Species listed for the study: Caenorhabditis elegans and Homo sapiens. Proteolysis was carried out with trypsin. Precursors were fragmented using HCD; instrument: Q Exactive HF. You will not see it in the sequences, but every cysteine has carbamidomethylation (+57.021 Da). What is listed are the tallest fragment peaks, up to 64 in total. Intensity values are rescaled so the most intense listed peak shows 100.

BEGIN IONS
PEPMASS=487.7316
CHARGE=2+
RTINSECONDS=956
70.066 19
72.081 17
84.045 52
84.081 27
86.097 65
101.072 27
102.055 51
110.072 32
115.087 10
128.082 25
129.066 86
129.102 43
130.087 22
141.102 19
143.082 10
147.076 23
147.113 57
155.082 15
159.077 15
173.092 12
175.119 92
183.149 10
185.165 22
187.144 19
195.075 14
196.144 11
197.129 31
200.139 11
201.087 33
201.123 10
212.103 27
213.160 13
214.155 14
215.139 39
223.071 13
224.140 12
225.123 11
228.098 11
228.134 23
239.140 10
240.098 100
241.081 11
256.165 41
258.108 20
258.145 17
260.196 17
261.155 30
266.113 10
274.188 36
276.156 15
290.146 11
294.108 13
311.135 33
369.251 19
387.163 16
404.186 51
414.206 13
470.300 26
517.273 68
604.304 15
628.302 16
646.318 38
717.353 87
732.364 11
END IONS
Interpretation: EQAEINDR
Reliability: near certain, 99%
PTMs: none
Formula: C38H63N13O17
Precursor mass error: +2.2 ppm
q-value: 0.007
Observed mass: 973.449 Da
Fragment ions: [(84.045, "imm(E-18)"), (86.097, "imm(L/I)"), (101.072, "imm(Q)"), (102.055, "a(1)"), (175.119, "y(1)"), (240.098, "b(2)-18"), (241.081, "b(2)-17"), (258.108, "b(2)"), (290.146, "y(2)"), (311.135, "b(3)-18"), (387.163, "y(3)-17"), (404.186, "y(3)"), (414.206, "y(7)-18^2"), (517.273, "y(4)"), (628.302, "y(5)-18"), (646.318, "y(5)"), (717.353, "y(6)")]